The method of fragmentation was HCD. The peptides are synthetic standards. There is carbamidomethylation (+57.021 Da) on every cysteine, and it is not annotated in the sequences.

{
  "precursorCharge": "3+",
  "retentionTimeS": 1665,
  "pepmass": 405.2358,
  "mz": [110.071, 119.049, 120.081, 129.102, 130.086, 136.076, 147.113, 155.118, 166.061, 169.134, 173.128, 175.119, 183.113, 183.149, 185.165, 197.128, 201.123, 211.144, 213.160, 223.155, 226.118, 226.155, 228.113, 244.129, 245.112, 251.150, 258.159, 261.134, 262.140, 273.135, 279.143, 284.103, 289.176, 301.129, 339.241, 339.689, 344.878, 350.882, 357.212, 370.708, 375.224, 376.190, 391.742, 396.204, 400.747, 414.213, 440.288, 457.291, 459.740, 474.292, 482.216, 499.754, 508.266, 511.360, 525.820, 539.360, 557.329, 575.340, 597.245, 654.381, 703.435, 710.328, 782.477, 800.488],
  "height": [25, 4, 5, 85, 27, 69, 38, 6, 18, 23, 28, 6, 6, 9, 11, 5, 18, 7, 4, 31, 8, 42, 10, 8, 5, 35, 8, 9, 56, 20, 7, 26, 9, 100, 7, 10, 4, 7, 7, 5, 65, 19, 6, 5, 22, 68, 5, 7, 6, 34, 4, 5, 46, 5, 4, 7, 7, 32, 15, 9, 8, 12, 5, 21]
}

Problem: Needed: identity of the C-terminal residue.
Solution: Lysine (K)

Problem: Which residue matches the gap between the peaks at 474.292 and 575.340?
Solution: Subtraction gives 101.048, which matches the residue mass of threonine (T) (101.048).

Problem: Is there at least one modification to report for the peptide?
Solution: No modifications to list.

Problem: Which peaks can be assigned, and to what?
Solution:
mz,ion
110.071,immonium H
129.102,y1-H2O
130.086,y1-NH3
136.076,immonium Y
147.113,y1
173.128,internal-TV-CO
183.113,internal-TV-H2O
183.149,internal-LP-CO
185.165,internal-VL-CO
201.123,internal-TV
211.144,internal-LP
213.160,internal-VL
223.155,internal-HL-CO
226.155,internal-PK
244.129,y2-H2O
245.112,y2-NH3
251.150,internal-HL
262.140,y2
273.135,a2
301.129,b2
339.241,internal-LPK
350.882,y9 3+
357.212,y3-H2O
370.708,b6 2+
375.224,y3
391.742,y7-H2O 2+
396.204,b3-H2O
400.747,y7 2+
414.213,b3
440.288,internal-LPKT
457.291,y8 2+
474.292,y4
525.820,y9 2+
539.360,internal-PKTVL
557.329,y5-H2O
575.340,y5
654.381,internal-PKTVLD
703.435,y6
782.477,y7-H2O
800.488,y7

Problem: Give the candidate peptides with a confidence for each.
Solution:
1. YHLPKTVLDK (high)